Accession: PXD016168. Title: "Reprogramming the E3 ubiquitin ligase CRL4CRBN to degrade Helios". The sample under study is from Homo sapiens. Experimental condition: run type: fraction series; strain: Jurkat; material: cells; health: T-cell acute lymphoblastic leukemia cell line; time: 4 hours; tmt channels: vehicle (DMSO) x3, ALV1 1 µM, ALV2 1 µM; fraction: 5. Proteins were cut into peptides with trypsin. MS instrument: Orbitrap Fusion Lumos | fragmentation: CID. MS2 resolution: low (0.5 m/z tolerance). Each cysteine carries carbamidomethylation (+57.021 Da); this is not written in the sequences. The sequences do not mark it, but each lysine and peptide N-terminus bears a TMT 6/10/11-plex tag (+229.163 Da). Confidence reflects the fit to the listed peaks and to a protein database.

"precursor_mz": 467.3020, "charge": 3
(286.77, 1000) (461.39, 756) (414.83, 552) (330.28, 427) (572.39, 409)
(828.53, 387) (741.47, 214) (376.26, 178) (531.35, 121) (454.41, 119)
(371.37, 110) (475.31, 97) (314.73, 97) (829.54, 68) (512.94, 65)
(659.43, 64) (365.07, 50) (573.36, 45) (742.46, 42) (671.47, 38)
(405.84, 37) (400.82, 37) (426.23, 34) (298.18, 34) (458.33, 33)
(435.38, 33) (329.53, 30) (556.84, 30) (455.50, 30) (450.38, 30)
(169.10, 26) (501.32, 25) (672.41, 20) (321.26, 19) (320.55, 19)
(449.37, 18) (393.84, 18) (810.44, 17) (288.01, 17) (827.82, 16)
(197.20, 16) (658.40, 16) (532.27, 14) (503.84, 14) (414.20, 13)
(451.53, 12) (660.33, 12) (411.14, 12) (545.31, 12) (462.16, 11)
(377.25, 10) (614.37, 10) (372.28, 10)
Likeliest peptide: TSLPLSPVK
Assignment confidence: firm, 98%
Next best: nothing close
Mods: only the fixed ones
Calculated monoisotopic mass: 1398.8852 Da
Precursor mass error: -0.7 ppm
Explained intensity: 89%
Bond coverage: 6 of 8
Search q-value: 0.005
Protein match: Ankyrin repeat and LEM domain-containing protein 2 (ANKLE2, Q86XL3)
Protein positions: 263-271
Neutral mass: 1398.884 Da
Fragment annotation:
- y3^2, 286.77
- b4^2, 314.73
- y4^2, 330.28
- b5^2, 371.37
- y1, 376.26
- y1 M+1, 377.25
- b6-H2O^2, 405.84
- b6^2, 414.83
- y6-H2O^2, 426.23
- y6^2, 435.38
- b7-H2O^2, 454.41
- y2-NH3, 458.33
- p-H2O^3, 461.39
- y2, 475.31
- b8^2, 512.94
- b3, 531.35
- b3 M+1, 532.27
- y3, 572.39
- y3 M+1, 573.36
- y4, 659.43
- y4 M+1, 660.33
- b5, 741.47
- b5 M+1, 742.46
- b6, 828.53
- b6 M+1, 829.54